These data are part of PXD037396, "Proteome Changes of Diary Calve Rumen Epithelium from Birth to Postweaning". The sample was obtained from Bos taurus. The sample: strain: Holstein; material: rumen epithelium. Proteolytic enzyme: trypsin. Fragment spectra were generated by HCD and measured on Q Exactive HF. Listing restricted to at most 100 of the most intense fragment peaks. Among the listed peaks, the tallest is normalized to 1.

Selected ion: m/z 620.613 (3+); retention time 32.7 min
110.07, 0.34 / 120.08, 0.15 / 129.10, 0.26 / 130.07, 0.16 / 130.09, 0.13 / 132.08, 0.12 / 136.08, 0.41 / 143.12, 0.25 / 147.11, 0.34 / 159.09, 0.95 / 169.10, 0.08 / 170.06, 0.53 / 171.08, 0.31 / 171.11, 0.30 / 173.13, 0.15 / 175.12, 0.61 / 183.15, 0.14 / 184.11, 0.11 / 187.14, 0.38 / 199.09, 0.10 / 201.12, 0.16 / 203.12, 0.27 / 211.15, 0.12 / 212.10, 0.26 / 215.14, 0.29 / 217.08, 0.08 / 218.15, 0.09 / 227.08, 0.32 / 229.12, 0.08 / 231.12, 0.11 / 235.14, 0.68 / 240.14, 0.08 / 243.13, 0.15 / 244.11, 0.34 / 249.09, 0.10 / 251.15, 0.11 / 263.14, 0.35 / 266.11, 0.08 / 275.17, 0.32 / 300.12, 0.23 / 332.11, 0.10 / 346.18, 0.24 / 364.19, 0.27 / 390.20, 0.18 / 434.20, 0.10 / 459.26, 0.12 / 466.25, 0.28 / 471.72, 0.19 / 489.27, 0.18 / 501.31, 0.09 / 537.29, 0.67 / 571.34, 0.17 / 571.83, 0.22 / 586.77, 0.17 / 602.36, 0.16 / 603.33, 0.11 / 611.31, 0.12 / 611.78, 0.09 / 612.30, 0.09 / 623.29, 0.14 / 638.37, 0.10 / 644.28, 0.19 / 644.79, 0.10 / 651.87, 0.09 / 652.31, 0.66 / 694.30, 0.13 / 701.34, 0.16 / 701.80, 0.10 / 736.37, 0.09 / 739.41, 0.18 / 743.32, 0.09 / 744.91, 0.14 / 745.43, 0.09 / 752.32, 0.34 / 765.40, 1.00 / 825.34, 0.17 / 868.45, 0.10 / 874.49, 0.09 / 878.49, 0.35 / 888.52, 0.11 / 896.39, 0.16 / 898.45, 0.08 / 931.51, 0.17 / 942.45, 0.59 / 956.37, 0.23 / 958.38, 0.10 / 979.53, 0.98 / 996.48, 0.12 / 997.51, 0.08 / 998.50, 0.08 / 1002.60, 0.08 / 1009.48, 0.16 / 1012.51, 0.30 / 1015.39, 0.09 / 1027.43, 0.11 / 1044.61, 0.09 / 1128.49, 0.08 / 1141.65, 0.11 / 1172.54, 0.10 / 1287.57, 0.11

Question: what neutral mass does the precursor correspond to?
1858.817 Da, the result of (m/z minus 1.00728) times 3.

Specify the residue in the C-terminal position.
Lysine, symbol K.

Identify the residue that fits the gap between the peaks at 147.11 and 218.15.
That is a gap of 71.04, so it matches alanine (A) (residue mass 71.04).

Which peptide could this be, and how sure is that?
WGITDDC(cam)GSEHLVDGAK
Probability correct: 0.99
Other candidates: none found

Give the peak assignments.
- y1, 147.11
- y2, 218.15
- y3, 275.17
- y4, 390.20
- y5, 489.27
- y6, 602.36
- y7, 739.41
- y8, 868.45
- y10, 1012.51
- y11, 1172.54
- y11^2, 586.77
- y12, 1287.57
- y12^2, 644.28
- y13^2, 701.80
- y14^2, 752.32
- b2, 244.11
- y1-H2O, 129.10
- y1-NH3, 130.09
- y2-NH3, 201.12
- y14-H2O^2, 743.32
- int(TDD), 332.11
- immonium H, 110.07
- immonium W, 159.09

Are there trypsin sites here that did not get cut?
No.